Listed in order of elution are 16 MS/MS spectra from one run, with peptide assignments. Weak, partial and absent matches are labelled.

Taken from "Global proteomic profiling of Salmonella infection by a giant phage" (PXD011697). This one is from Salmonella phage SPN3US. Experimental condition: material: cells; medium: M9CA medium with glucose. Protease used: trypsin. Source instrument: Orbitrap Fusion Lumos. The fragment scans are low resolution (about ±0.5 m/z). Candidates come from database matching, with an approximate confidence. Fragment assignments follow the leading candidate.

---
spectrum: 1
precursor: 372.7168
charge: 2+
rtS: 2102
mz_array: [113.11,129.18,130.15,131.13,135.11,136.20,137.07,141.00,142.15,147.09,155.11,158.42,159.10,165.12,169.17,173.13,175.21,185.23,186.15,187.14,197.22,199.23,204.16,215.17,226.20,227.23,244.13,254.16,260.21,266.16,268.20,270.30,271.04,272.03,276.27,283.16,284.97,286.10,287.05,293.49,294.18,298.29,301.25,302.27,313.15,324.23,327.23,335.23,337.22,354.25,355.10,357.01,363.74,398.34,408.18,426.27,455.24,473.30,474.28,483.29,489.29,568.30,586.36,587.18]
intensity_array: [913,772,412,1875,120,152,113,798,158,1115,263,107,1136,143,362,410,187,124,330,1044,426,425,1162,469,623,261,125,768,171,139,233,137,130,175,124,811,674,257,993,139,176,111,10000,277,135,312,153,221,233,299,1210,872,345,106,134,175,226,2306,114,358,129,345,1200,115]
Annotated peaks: 129.18 y1-H2O; 131.13 a2; 141.00 b2-H2O; 147.09 y1; 159.10 b2; 186.15 y2-H2O; 204.16 y2; 254.16 b3-H2O; 283.16 y3-H2O; 301.25 y3; 354.25 y4-H2O; 363.74 parent-H2O++; 455.24 y5-H2O; 473.30 y5; 474.28 y5 isotope; 568.30 y6-H2O; 586.36 y6; 587.18 y6 isotope
Top candidate: GTLTAPGK
Probability correct: 0.95
Modified residues: none | Elemental formula: C32H57N9O11 | Bond coverage: 5 of 7

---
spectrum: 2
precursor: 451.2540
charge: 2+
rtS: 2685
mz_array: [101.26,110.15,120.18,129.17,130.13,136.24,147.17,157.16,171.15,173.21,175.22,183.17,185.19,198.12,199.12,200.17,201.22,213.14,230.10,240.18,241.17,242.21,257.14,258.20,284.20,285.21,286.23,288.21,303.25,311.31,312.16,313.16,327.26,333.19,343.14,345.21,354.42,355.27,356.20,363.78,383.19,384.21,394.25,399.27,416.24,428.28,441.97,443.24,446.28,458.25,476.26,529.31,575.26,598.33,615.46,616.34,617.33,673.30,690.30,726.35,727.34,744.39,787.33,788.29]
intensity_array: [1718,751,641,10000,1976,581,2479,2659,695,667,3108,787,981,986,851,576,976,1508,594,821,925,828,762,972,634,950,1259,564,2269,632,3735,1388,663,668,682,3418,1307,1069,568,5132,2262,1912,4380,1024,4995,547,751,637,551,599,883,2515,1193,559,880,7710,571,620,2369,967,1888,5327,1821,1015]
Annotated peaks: nothing assigned
Top candidate: none found

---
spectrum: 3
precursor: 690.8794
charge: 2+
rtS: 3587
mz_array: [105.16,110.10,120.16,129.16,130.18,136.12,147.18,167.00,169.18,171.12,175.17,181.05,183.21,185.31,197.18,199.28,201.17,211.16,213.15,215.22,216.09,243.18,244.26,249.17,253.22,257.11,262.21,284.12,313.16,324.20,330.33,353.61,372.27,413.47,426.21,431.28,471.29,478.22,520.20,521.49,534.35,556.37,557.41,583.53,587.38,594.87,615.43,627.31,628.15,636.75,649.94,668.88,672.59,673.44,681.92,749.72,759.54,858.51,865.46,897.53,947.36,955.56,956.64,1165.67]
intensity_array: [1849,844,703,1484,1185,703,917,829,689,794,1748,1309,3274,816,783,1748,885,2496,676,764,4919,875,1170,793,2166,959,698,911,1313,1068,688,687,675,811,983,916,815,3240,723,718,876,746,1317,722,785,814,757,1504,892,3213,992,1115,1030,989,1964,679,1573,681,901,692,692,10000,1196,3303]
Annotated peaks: nothing assigned
Top candidate: no peptide assigned

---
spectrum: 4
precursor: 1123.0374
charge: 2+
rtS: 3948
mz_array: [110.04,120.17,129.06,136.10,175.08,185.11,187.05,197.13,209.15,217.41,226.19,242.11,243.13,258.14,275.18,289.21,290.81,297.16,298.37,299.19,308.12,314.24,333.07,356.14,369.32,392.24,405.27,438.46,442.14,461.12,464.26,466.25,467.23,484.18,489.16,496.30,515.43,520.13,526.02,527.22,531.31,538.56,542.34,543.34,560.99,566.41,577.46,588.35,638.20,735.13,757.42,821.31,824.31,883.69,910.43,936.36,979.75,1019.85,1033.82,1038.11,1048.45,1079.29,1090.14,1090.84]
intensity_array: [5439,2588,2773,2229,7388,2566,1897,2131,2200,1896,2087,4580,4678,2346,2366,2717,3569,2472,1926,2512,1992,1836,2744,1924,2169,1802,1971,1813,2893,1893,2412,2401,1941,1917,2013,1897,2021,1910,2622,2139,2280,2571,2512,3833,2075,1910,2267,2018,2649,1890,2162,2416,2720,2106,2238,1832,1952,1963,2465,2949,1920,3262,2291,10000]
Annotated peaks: nothing assigned
Top candidate: unknown

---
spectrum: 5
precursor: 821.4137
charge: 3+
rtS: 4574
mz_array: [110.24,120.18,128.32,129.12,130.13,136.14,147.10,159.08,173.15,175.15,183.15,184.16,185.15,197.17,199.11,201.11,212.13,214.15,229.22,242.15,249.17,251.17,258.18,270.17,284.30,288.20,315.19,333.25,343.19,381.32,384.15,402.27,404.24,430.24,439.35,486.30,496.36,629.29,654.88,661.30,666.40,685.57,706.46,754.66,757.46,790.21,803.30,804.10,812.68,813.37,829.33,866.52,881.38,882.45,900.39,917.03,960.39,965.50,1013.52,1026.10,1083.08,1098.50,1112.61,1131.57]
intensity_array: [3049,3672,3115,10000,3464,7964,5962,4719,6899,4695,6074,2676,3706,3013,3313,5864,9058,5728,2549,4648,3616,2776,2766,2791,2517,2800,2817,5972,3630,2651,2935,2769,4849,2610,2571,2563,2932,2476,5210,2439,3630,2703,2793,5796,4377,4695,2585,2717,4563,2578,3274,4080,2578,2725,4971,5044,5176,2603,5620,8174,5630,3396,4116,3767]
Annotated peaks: nothing assigned
Top candidate: not identified

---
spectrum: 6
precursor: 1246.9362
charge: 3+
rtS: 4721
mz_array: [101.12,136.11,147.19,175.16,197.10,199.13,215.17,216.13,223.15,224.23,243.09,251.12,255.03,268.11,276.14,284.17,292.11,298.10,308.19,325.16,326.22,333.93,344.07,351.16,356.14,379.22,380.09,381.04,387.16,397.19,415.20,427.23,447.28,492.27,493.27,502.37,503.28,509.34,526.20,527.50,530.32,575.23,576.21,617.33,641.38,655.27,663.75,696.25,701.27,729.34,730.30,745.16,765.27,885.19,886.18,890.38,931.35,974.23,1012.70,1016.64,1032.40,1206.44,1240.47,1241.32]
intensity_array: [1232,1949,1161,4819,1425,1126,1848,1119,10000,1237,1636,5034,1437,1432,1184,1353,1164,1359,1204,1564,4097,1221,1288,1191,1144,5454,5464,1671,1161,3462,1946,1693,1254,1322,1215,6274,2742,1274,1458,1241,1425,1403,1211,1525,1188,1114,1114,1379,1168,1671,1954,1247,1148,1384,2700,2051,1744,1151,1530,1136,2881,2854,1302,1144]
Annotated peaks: nothing assigned
Top candidate: none found

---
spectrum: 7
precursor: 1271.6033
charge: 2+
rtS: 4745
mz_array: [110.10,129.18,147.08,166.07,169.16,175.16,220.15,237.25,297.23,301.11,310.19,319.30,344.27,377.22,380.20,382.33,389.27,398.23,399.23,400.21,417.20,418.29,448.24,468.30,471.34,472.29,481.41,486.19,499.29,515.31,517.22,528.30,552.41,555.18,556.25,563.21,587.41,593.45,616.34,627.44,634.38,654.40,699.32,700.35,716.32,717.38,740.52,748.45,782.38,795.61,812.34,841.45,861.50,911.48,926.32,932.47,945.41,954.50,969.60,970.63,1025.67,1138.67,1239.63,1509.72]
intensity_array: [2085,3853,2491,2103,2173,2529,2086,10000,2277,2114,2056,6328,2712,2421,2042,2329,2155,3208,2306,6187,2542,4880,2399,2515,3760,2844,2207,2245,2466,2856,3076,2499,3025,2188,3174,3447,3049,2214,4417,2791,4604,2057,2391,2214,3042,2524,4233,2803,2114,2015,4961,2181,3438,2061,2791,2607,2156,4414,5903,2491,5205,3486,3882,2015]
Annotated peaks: nothing assigned
Top candidate: no confident match

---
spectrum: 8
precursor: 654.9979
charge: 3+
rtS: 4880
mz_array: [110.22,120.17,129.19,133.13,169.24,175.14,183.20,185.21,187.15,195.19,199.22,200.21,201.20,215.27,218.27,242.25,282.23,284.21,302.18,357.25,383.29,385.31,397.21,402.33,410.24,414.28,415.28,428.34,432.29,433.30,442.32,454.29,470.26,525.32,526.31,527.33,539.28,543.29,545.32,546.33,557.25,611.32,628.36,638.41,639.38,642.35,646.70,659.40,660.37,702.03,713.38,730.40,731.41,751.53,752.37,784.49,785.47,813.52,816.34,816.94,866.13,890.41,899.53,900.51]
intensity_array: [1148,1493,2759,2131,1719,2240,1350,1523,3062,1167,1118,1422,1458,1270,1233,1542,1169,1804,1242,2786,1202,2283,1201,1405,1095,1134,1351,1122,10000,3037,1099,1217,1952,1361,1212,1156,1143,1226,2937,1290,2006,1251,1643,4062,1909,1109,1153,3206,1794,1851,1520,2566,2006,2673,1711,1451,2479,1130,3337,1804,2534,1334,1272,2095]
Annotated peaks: nothing assigned
Top candidate: no reliable match

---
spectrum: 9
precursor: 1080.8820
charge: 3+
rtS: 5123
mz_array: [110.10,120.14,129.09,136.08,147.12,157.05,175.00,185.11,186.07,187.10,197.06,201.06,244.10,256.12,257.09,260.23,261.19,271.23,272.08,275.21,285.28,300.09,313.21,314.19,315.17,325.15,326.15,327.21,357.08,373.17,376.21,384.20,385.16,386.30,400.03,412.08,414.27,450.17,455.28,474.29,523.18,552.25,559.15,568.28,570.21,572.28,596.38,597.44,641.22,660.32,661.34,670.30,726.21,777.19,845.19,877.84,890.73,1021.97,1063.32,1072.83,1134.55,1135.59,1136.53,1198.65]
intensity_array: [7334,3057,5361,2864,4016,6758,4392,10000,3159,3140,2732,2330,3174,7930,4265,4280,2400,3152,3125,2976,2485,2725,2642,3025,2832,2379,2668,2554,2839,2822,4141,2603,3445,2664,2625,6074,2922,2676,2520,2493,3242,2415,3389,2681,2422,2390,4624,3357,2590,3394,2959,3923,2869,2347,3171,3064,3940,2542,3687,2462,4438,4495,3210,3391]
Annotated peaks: nothing assigned
Top candidate: unknown

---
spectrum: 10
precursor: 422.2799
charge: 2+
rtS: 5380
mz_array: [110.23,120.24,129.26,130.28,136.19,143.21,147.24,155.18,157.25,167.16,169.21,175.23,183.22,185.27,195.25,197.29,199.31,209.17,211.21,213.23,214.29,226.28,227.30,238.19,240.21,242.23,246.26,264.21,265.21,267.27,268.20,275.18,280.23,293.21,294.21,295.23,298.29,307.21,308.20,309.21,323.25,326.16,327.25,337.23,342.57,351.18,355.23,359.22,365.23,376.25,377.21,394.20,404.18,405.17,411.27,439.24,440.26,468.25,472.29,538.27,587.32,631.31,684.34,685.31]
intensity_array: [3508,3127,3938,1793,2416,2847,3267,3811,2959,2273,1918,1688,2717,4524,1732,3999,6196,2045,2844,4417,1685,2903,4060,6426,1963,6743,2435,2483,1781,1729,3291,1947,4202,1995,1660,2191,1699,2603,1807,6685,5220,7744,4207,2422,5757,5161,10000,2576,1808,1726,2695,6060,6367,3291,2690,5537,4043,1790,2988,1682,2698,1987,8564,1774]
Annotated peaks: nothing assigned
Top candidate: no reliable match

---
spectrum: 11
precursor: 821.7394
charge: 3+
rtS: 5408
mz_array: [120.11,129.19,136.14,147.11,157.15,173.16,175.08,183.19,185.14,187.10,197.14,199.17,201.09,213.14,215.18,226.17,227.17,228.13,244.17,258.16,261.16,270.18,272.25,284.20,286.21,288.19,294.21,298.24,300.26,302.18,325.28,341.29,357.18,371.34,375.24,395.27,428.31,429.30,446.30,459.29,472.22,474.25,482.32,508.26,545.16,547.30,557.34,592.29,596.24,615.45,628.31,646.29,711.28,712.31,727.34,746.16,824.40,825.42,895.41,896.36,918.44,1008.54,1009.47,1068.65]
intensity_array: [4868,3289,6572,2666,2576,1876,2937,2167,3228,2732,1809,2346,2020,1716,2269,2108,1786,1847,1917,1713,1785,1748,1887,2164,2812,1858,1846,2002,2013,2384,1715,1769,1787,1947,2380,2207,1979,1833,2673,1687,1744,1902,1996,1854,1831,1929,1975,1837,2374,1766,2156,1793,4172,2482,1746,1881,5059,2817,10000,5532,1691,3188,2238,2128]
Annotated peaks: nothing assigned
Top candidate: no peptide assigned

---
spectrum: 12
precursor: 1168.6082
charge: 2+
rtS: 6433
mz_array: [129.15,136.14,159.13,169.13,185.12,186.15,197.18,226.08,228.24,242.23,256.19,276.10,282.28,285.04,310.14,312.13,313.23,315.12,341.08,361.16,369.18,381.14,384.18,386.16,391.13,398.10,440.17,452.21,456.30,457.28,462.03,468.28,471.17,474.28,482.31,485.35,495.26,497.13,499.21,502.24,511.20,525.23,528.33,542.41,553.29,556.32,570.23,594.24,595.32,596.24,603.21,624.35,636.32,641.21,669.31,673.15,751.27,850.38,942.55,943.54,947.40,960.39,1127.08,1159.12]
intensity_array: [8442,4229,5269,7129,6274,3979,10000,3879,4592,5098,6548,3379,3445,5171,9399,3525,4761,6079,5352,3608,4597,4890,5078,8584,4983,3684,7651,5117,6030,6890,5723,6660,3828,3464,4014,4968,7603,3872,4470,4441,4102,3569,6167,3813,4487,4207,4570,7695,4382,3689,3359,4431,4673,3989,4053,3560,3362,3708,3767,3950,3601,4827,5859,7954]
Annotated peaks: nothing assigned
Top candidate: unknown

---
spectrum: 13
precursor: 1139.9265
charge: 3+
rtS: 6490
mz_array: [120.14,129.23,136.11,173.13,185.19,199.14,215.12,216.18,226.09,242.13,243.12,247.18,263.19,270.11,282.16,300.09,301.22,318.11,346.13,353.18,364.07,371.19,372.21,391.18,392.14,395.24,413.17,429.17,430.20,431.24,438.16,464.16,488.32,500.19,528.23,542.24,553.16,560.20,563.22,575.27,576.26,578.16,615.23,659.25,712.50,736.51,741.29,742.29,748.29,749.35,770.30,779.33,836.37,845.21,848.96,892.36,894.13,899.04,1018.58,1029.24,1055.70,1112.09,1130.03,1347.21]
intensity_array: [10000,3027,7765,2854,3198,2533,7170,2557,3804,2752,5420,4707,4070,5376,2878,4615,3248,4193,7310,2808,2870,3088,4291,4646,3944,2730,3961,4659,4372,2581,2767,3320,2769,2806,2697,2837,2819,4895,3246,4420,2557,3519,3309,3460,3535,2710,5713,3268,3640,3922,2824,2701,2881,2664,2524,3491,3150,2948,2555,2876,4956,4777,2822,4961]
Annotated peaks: 120.14 imm F; 136.11 imm Y; 242.13 y2-H2O; 282.16 b5++; 391.18 y3; 488.32 y4; 563.22 b5; 748.29 y6; 770.30 b14-H2O++ or b14-NH3++; 779.33 b14++
Top candidate: GLTKYLTALHEELSSHMMKEEQILFPMIK
Probability correct: 0.80

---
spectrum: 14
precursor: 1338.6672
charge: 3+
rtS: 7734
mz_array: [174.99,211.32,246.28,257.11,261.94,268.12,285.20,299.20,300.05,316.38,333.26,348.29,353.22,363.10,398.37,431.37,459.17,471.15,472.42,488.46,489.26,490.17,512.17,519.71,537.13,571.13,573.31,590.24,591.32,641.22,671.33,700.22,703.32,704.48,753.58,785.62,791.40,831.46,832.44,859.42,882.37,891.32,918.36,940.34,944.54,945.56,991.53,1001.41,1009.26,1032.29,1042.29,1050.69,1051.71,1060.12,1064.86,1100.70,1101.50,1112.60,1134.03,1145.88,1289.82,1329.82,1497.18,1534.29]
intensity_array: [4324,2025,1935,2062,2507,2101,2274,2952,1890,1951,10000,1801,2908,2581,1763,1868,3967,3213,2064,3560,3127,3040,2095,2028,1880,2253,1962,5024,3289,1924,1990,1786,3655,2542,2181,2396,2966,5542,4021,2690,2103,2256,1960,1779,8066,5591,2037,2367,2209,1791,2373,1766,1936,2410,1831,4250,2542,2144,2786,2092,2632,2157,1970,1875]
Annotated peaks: 174.99 y1; 261.94 y2; 299.20 a4; 333.26 y3; 398.37 b5; 512.17 b6; 573.31 y6-NH3; 590.24 y6; 703.32 y7; 831.46 y8; 944.54 y9; 945.56 y9 isotope; 1060.12 y20++; 1100.70 y11; 1101.50 y11 isotope; 1112.60 b12-NH3; 1134.03 y21++
Top candidate: GGVLANGLNSFVSAVFNTFPNSC[Carbamidomethyl]FGQNNGVIQLTGVASR
Probability correct: 0.90
Modified residues: carbamidomethylation on C23 | Elemental formula: C176H273N51O55S | Bond coverage: 12 of 38

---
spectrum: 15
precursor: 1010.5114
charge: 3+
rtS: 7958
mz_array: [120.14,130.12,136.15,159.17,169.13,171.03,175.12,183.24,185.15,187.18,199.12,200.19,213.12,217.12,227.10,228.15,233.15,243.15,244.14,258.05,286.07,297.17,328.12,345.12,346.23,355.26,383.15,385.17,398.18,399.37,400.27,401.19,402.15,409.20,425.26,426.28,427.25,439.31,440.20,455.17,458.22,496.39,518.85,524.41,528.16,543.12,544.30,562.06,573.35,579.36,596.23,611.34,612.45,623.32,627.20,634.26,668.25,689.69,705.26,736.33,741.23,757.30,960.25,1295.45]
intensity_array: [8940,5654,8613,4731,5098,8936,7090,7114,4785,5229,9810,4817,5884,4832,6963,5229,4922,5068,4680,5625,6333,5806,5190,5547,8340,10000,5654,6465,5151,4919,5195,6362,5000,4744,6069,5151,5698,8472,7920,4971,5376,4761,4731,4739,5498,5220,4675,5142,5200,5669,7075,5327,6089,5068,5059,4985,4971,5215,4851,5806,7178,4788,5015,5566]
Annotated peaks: nothing assigned
Top candidate: none found

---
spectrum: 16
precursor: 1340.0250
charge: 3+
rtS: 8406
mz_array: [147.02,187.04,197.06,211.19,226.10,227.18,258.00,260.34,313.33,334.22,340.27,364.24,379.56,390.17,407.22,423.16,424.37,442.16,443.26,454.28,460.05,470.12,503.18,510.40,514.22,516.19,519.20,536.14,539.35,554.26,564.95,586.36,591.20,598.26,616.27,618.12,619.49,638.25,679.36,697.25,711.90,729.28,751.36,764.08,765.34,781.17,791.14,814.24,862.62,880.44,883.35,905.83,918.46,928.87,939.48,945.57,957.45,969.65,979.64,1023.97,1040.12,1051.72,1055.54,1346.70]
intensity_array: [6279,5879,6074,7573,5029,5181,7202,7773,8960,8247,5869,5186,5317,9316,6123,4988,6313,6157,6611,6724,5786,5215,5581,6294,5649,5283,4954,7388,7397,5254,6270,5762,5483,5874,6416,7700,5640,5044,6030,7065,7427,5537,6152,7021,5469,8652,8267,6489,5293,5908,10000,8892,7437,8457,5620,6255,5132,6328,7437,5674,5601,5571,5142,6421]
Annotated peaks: nothing assigned
Top candidate: not identified